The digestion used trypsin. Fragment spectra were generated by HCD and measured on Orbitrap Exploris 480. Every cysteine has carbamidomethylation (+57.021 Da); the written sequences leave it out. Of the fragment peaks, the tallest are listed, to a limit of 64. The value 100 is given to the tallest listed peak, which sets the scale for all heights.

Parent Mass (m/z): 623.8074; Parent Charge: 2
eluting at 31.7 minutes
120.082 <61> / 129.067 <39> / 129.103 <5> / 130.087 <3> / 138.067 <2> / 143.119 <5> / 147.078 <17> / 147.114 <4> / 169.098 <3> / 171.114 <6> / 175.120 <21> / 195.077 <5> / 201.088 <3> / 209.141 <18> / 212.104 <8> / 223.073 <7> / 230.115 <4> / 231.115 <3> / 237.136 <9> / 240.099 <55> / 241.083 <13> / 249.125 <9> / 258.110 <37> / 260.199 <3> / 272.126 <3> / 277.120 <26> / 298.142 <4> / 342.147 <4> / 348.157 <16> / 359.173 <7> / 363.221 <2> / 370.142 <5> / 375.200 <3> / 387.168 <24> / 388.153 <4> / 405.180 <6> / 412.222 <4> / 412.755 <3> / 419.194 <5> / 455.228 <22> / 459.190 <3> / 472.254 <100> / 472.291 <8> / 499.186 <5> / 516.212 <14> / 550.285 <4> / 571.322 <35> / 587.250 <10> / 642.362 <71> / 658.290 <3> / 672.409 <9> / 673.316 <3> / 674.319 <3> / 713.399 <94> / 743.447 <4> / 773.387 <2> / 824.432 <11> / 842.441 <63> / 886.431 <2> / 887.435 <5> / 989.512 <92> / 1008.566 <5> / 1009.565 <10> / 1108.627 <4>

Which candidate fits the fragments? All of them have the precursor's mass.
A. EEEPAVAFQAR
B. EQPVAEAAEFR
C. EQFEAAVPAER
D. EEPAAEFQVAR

EQFEAAVPAER, choice C. Count the b and y ions that match: 1 for A, 3 for B, 10 for C and 2 for D.

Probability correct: 0.99
Peak labels:
y1: 175.12
y3: 375.20
y4: 472.25
y5: 571.32
y6: 642.36
y7: 713.40
y8: 842.44
y9: 989.51
b2: 258.11
b3: 405.18
y4-NH3: 455.23
y8-H2O: 824.43
y10-H2O²⁺: 550.29
b2-H2O: 240.10
b2-NH3: 241.08
b3-H2O: 387.17
b3-NH3: 388.15
b4-H2O: 516.21
b5-H2O: 587.25
b6-H2O: 658.29
a2: 230.12
int(AV-CO): 143.12
int(PA): 169.10
int(AV): 171.11
int(EA): 201.09
int(FE-CO): 249.13
int(EAA): 272.13
int(FE): 277.12
int(PAE): 298.14
int(FEA): 348.16
int(FEAA): 419.19
Imm-F: 120.08